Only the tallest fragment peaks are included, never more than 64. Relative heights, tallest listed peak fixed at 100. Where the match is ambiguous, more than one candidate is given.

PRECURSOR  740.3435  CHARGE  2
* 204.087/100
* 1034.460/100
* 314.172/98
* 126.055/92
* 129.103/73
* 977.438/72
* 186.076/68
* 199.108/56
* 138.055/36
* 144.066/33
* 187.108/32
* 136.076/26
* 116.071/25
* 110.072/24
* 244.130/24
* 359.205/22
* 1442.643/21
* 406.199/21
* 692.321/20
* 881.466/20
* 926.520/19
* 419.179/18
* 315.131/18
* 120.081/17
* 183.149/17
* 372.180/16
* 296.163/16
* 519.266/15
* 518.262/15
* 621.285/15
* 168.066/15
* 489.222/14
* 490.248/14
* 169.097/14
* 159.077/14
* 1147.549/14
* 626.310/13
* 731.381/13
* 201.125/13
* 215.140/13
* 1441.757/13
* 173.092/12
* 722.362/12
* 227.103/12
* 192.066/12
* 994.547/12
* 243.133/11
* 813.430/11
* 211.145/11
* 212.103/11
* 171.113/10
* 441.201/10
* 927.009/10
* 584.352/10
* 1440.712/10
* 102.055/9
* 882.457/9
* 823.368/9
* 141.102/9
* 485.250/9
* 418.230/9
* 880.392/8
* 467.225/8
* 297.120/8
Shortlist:
#1 TGSSLGPGMAMMPSR 99%
PTMs: none; Theoretical neutral mass: 1478.6680 Da; Matched intensity: 22%; Protein's organism: Diaphorina citri; Measured neutral mass: 1478.672 Da; Order not fixed by the main ion series: T1-G2, P13-R15
Peaks accounted for:
159.077,b2
212.103,internal GPG
315.131,b4-H2O
359.205,y3
489.222,y9^2+
490.248,y4
621.285,y5
692.321,y6
823.368,y7
880.392,y8
977.438,y9
1034.460,y10
1147.549,y11

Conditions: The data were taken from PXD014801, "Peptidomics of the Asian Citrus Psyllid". This sample is of Diaphorina citri origin. No protease was added before measurement. Data acquired on Orbitrap Fusion Lumos.